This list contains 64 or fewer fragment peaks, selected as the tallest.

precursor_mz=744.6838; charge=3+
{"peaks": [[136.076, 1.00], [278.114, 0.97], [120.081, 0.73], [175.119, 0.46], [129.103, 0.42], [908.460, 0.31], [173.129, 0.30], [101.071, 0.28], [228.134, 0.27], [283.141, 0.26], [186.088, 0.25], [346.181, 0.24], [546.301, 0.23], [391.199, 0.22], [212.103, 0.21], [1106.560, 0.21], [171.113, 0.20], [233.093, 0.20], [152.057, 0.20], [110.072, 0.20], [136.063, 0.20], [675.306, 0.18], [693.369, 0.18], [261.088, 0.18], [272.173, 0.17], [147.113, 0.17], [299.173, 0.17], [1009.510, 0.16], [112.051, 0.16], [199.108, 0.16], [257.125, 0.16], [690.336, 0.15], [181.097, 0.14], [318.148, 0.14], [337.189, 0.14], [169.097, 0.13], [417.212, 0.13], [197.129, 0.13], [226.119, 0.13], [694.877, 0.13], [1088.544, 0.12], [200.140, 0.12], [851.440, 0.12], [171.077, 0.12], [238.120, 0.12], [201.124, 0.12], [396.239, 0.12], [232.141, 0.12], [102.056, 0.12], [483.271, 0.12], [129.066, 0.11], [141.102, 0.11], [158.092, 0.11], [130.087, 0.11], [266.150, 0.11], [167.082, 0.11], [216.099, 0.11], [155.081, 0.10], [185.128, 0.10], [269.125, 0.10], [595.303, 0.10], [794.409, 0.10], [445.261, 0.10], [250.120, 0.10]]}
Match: YNLAGQLNAT[Phospho]PTGGTFTVNGR
ID confidence: firm, 99%
Modified residues: phosphorylation on T10; Formula: C93H147N28O34P; Calculated monoisotopic mass: 2231.0372 Da; Error: -3.4 ppm; Matched intensity: 63%; Bond coverage: 12 of 20; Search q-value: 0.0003; Precursor neutral mass: 2231.030 Da; Order taken from the database: A4-T10, G14-T15, T17-V18
Ions assigned: Q immonium at 101.071, F immonium at 120.081, internal AG at 129.066, Y immonium at 136.076, y1-NH3 at 158.092, internal PT-CO at 171.113, internal TV-CO at 173.129, y1 at 175.119, internal PT-H2O at 181.097, internal LA at 185.128, internal GQ at 186.088, internal PT at 199.108, internal NL-CO at 200.140, internal TV at 201.124, internal TGG at 216.099, internal NL at 228.134, y2 at 232.141, a2 at 250.120, internal AGQ at 257.125, b2-NH3 at 261.088, b2 at 278.114, internal NLA at 299.173, y3 at 346.181, b3 at 391.199, y5 at 546.301, y12-H3PO4^2 at 595.303, y20^3 at 690.336, y6 at 693.369, y8 at 851.440, y9 at 908.460, y10 at 1009.510, y11-H2O at 1088.544, y11 at 1106.560

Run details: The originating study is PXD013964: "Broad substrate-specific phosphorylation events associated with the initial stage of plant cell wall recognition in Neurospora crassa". The sample material stems from Neurospora crassa. Conditions of this sample: strain: FGSC 2489; genotype: wild type; medium: Vogel's salts, pre-grown on 2% sucrose; treatment: D-xylose; dose: 2 mM; time: 2 minute; extract: IMAC phosphopeptide enrichment. Proteolysis: trypsin. Instrument used: Q Exactive.